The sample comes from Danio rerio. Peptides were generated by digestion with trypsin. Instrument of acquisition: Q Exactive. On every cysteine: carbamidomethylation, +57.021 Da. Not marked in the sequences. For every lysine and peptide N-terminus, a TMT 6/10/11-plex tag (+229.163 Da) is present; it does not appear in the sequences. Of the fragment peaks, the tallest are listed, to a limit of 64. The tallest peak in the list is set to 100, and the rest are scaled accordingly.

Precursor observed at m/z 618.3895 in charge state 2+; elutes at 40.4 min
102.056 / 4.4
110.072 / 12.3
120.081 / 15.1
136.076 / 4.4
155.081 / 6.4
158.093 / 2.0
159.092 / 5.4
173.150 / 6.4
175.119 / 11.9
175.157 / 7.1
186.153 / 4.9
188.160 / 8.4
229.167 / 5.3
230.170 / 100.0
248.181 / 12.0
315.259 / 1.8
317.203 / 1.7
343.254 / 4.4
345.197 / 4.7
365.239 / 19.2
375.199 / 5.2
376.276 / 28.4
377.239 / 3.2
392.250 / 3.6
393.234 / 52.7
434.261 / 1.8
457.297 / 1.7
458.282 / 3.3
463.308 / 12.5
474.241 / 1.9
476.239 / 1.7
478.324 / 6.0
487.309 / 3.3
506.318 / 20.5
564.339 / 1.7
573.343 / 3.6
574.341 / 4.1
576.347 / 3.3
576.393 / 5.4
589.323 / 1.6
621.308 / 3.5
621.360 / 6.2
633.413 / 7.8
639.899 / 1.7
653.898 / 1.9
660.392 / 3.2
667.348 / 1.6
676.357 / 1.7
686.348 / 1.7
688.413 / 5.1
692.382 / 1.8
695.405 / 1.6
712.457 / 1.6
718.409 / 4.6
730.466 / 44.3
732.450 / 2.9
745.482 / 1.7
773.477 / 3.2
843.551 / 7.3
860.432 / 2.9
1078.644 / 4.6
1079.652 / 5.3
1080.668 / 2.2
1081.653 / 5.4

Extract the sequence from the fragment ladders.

The precursor's neutral mass is 1234.764 Da, given m/z 618.3895 and charge 2+.

y series, C-terminal end first, starting from the mass of water plus a proton (19.018):
y1 376.276: +357.258 = K(+229.16)
y2 463.308: +87.032 = S
y3 576.393: +113.085 = L/I
y4 633.413: +57.020 = G
y5 730.466: +97.053 = P
y6 843.551: +113.085 = L/I
How far from the last y ion to MH+? 392.22 = Y with the terminal +229.16

b ions: N-terminus first, starting mass one proton (1.007):
b1 393.234: +392.227 = Y with the terminal +229.16
b2 506.318: +113.084 = L/I
b4 660.392: +154.074 = a gap, perhaps G + P
b5 773.477: +113.085 = L/I
What remains between the final b ion and the whole peptide (MH+, less water)? 444.28 = a gap, perhaps K(+229.16) + S

It matches YLPGLSK, which is 1234.769 Da by calculation. Note that the steps do not separate L from I.

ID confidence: 99%
Annotated peaks: intact tag (230.170); b1 (393.234); y5 (730.466); y1 (376.276); b2 (506.318); a1 (365.239); y2 (463.308); y4 (633.413); y6 (843.551); PG internal (155.081); a2 (478.324); y3 (576.393); imm Y (136.076); b4 (660.392); b5 (773.477); a5 (745.482); y5-H2O (712.457)